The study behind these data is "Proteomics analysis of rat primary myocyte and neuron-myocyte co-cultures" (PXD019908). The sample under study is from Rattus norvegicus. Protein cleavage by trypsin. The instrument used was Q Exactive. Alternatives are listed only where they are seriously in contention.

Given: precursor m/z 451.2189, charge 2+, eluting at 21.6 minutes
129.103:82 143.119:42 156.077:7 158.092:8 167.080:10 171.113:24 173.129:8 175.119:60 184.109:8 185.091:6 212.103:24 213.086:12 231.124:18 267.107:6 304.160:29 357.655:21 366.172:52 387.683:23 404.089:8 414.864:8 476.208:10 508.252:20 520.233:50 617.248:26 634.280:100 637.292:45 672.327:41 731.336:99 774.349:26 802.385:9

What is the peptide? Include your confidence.
VAPNSEER
Assignment confidence: 0.90

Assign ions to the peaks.
a2	143.119
y1-NH3	158.092
b2	171.113
y1	175.119
int PN-CO	184.109
int PN	212.103
y2	304.160
y6-NH3 2+	357.655
y6 2+	366.172
y4	520.233
y5-NH3	617.248
y5	634.280
y6	731.336

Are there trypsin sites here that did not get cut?
No missed sites.

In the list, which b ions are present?
b2.

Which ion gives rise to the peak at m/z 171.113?
m/z: 171.113 | Ion: b2 | Description: the first 2 residues (VA), charge 1+

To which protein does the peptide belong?
Acyl-CoA thioesterase 9 (Acot9, F7ETS0), residues 257 to 264.